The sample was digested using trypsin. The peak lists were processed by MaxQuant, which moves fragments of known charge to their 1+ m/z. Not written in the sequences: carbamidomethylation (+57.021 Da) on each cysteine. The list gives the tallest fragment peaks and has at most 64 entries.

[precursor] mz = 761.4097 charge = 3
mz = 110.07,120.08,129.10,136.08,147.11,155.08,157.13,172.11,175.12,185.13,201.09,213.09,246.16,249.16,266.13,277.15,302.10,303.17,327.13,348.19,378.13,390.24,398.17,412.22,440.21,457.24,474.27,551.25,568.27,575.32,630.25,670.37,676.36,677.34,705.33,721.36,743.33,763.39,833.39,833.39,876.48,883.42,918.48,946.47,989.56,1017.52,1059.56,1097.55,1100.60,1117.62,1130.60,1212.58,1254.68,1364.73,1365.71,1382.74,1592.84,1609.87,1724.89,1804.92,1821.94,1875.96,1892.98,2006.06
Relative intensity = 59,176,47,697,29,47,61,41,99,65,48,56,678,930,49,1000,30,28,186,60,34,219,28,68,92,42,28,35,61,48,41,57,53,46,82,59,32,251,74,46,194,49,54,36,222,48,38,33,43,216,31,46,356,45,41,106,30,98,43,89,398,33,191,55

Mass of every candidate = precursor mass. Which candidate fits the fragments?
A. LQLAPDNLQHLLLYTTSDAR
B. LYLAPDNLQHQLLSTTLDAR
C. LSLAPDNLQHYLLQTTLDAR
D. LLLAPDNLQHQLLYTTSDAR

Option: B; peptide: LYLAPDNLQHQLLSTTLDAR. Tally of matched b and y ions: 3 for A, 18 for B, 6 for C and 2 for D.

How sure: secure, 99%
Interpreted peaks: H immonium at 110.07 | Y immonium at 136.08 | internal-LA-CO at 157.13 | y1 at 175.12 | internal-LA at 185.13 | internal-PD at 213.09 | y2 at 246.16 | a2 at 249.16 | internal-QH at 266.13 | b2 at 277.15 | internal-PDN at 327.13 | internal-YLA at 348.19 | b3 at 390.24 | internal-APDN at 398.17 | internal-PDNL at 440.21 | y4-NH3 at 457.24 | y4 at 474.27 | internal-PDNLQ at 568.27 | y5 at 575.32 | y6 at 676.36 | internal-PDNLQH at 705.33 | y7 at 763.39 | y8 at 876.48 | y9 at 989.56 | y10-NH3 at 1100.60 | y10 at 1117.62 | y11 at 1254.68 | y12-H2O at 1364.73 | y12-NH3 at 1365.71 | y12 at 1382.74 | y14-NH3 at 1592.84 | y14 at 1609.87 | y15 at 1724.89 | y16-NH3 at 1804.92 | y16 at 1821.94 | y17-NH3 at 1875.96 | y17 at 1892.98 | y18 at 2006.06